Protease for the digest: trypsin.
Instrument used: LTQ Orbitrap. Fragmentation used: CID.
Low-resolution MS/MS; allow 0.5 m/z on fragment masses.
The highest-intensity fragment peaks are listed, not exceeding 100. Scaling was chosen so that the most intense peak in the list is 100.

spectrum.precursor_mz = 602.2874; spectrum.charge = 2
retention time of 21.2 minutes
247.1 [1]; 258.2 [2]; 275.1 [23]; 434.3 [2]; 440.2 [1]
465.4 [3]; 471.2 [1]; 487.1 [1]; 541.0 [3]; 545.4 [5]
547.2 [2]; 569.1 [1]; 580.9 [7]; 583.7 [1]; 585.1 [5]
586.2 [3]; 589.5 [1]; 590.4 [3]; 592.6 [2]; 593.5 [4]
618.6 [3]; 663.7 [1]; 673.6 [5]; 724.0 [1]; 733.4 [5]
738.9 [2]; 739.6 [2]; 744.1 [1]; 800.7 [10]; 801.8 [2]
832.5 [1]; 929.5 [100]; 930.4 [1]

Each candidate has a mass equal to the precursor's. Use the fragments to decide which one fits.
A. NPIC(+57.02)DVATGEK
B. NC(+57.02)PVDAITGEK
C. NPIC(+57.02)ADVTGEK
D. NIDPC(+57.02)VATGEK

B: NC(+57.02)PVDAITGEK. The b and y ion matches total 3 for A, 11 for B, 3 for C and 3 for D.

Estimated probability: 0.99
Interpreted peaks: 434.3 is y4, 733.4 is y7, 929.5 is y9, 465.4 is y9 2+, 545.4 is y10 2+, 275.1 is b2, 586.2 is b5, 593.5 is precursor-H2O 2+, 930.4 is y9 isotope